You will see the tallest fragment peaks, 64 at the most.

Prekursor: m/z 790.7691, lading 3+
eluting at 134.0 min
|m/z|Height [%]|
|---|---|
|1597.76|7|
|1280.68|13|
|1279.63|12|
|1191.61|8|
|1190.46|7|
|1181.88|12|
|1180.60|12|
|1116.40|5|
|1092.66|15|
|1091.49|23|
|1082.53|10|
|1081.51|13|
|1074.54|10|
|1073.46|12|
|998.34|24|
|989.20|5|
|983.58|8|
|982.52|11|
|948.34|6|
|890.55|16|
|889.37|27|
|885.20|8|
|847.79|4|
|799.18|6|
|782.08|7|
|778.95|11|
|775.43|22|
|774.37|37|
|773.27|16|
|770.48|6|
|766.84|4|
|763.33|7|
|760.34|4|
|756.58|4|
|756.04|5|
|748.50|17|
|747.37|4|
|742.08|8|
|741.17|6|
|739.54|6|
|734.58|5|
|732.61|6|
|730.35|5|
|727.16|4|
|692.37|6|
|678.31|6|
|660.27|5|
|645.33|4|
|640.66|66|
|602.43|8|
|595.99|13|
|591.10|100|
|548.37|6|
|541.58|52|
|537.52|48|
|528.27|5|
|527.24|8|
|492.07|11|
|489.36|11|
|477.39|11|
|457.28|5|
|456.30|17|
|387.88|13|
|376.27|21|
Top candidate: [+229.1629]-IIPGADADVVVW[+15.9949]DPEATK[+229.1629]
Est. probability: 0.90
Monoisotopic mass: 2369.2884 Da
Precursor error: -1.2 ppm
Intensity explained: 67%
Bond coverage: 10 of 17
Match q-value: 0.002
Residues the ladder does not order: I1-I2, P3-D8, P14-E15
Peak assignments: y1 376.27; y5^2 387.88; b2 456.30; b2 M+1 457.28; y2 477.39; b9^2 541.58; y3 548.37; b10^2 591.10; y8^2 595.99; b11^2 640.66; y9^2 645.33; y4-NH3 660.27; y5 774.37; y5 M+1 775.43; y12-H2O^2 778.95; y6 889.37; y6 M+1 890.55; b8 982.52; b8 M+1 983.58; b17^2 998.34; y7-H2O 1073.46; y7-H2O M+1 1074.54; b9 1081.51; b9 M+1 1082.53; y7 1091.49; y7 M+1 1092.66; b10 1180.60; y8 1190.46; b11 1279.63

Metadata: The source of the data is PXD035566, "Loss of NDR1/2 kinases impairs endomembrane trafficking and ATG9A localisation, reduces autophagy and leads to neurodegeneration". Source organism: Mus musculus. Hippocampus lysis, trypsin digestion, TMT 10-plex labelling, pooling, C18 cleanup, sequential TiO2/Fe-NTA phosphoenrichment (flow-through for total proteome), high-pH reversed-phase fractionation; DDA on Orbitrap Eclipse with HCD MS2 or SPS MS3. The sample: strain: C57BL/6J background; material: hippocampus; time: postnatal day 20; extract: total proteome (phospho-enrichment flow-through), high-pH reversed-phase fraction; tmt mix: 5 control and 5 Ndr1/2 double knockout hippocampi; fraction: high-pH fraction 4. Cleaved with trypsin. Fragmentation by CID; spectra measured on Orbitrap Eclipse. Fragment masses are of low resolution, good to about 0.5 m/z.